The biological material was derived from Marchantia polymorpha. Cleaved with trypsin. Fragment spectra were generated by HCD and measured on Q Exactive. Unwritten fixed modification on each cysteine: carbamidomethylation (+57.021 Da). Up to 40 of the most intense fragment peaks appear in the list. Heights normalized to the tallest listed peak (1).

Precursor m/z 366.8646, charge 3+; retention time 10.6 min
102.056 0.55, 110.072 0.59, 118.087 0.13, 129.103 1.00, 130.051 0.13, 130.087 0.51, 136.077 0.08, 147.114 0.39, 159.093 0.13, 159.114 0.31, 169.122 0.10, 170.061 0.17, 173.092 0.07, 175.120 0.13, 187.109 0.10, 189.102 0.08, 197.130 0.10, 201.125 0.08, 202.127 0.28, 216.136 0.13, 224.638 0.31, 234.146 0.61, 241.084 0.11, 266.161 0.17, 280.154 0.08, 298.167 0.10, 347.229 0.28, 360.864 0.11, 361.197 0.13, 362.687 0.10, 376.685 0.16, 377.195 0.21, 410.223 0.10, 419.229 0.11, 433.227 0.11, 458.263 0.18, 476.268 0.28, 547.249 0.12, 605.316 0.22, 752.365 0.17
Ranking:
- HKVEEELSK | 0.99
PTMs: none | Chemical formula: C47H79N13O17 | Calculated monoisotopic mass: 1097.5717 Da | Precursor mass error: +0.3 ppm | Share of listed intensity explained: 65% | Backbone bonds with an ion: 6 of 8 | Neutral mass: 1097.572 Da
Peak annotations: y1 (147.11); y2 (234.15); y3 (347.23); y4 (476.27); y5 (605.32); b2 (266.16); b6 (752.37); b6++ (376.69); b7++ (433.23); y1-H2O (129.10); y1-NH3 (130.09); y2-H2O (216.14); y4-H2O (458.26); parent-H2O+++ (360.86); int LS (201.13); immonium E (102.06); immonium H (110.07); parent-H2O+++ 13C (361.20)